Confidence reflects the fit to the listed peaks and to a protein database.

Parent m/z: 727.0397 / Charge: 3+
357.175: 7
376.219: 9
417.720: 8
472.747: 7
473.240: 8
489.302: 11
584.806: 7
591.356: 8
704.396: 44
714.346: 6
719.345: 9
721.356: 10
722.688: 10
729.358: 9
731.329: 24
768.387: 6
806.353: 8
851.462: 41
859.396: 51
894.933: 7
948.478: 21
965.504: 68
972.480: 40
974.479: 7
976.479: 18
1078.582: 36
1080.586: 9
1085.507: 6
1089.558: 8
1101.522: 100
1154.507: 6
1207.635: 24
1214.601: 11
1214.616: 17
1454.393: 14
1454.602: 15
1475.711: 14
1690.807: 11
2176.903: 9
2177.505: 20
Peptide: VQEK(hib)C(cam)QLEINFNTLQTK (prob. 80%) or none of these (prob. 20%)
Observed mass: 2178.097 Da
Matched peaks: 357.175: b3, 376.219: y3, 417.720: y7-NH3 2+, 489.302: y4, 704.396: y6, 721.356: precursor-NH3 3+, 729.358: b11-H2O 2+, 731.329: b5, 851.462: y7, 859.396: b6, 948.478: y8-NH3, 965.504: y8, 972.480: b7, 976.479: y15 2+, 1078.582: y9, 1101.522: b8, 1207.635: y10, 1214.601: b9, 1475.711: b11, 1690.807: b13

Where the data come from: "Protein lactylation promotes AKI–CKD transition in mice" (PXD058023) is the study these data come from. This sample is of Mus musculus origin. The study asks whether protein lactylation drives the transition from acute kidney injury to chronic kidney disease in mice. Severe and moderate ischemic AKI models (35 or 25 min bilateral renal ischemia) were compared, and the lactylome of kidney tissue was profiled over time after injury. Experimental condition: material: kidney. The sample was digested using trypsin. Data were collected on timsTOF Pro. Fragment peaks have been charge-reduced to 1+ wherever their charge could be determined.